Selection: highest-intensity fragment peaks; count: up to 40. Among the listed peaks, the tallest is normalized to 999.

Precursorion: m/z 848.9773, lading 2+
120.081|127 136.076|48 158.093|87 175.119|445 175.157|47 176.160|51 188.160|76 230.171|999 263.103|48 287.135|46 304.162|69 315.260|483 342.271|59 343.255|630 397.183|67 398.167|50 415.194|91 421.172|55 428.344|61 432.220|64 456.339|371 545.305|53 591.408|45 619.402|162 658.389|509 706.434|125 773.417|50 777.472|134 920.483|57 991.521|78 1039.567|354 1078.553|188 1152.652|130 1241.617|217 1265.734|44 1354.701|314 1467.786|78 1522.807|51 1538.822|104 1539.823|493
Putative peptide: [+229.1629]-ILYSAFDLIQER
Posterior probability: 0.99
PTMs: a TMT 6/10/11-plex tag on the N-terminus
Molecular formula: C76[13C]4H126N17[15N]O22
Calculated mass: 1695.9399 Da
Intensity explained: 85%
Bonds covered: 11 of 11
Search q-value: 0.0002
Protein match: Small ribosomal subunit protein uS7 (rpsG, Q31PV3)
Position in protein: 42-53
Species: Synechococcus elongatus
Matched peaks:
175.119	y_1
304.162	y_2
432.220	y_3
545.305	y_4
658.389	y_5
773.417	y_6
920.483	y_7
991.521	y_8
1078.553	y_9
1241.617	y_10
1354.701	y_11
343.255	b_1
456.339	b_2
619.402	b_3
706.434	b_4
777.472	b_5
1039.567	b_7
1152.652	b_8
1265.734	b_9
158.093	y_1-NH3
287.135	y_2-NH3
415.194	y_3-NH3
315.260	a_1
428.344	a_2
591.408	a_3
263.103	internal FD
421.172	internal SAFD
120.081	imm F
136.076	imm Y
230.171	cleaved tag

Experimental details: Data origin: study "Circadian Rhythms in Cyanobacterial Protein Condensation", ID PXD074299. The sample comes from Synechococcus elongatus PCC 7942 = FACHB-805. Experimental condition: strain: PCC 7942; time: dawn; extract: soluble supernatant fraction. The enzyme used for digestion was trypsin. Instrument = Orbitrap Fusion Lumos; fragmentation = HCD.